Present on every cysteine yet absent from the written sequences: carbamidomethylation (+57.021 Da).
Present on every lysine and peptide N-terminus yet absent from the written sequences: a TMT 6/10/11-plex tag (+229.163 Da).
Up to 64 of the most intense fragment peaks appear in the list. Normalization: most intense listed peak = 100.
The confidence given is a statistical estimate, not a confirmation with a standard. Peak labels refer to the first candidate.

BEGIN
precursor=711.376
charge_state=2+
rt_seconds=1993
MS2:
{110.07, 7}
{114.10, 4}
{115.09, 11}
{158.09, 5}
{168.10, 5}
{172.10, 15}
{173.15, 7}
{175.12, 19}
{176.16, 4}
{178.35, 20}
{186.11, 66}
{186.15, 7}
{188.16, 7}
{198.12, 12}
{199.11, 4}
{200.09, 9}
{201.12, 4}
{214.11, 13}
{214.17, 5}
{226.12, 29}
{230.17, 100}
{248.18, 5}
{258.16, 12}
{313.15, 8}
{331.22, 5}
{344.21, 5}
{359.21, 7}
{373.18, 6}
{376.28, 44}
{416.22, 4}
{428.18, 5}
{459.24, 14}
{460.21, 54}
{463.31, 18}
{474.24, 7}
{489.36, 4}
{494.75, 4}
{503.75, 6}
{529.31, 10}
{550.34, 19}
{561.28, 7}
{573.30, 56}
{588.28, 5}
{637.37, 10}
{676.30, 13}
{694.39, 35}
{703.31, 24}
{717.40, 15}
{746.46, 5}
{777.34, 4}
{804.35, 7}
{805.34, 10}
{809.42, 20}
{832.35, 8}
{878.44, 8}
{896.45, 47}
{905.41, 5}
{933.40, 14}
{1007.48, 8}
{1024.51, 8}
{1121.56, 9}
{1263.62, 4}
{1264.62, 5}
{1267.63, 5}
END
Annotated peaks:
376.28 → y1 +K
489.36 → y2 +I
746.46 → y4 +EQ
359.21 → b1 +E
474.24 → b2 +D
676.30 → b4 +SD
805.34 → b5 +E
933.40 → b6 +Q
331.22 → a1
777.34 → a5
905.41 → a6
230.17 → whole tag
Assignment: EDSDEQIK
Confidence in the match: 0.90
Not ruled out: nothing close
Mods: only the fixed ones | Share of listed intensity explained: 23% | Bond coverage: 6 of 7 | Observed mass: 1420.737 Da | Residues the ladder does not order: S3-D4
Looks chimeric with: NDEDEPQKPEDK (3+, m/z 711.04): b2 459.24, b3 588.28, b4 703.31, y4 717.40, b5 832.35

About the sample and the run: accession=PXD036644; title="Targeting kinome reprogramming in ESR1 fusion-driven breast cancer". The study's record names Homo sapiens and Mus musculus. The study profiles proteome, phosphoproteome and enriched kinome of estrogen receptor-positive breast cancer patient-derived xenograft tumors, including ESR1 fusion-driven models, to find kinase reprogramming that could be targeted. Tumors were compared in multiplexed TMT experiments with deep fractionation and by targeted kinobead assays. The sample: material: patient-derived xenograft tumor; clinical group: ER-positive breast cancer; fraction: 04. The sample was digested using trypsin. Spectra from LTQ Orbitrap, fragmentation method HCD.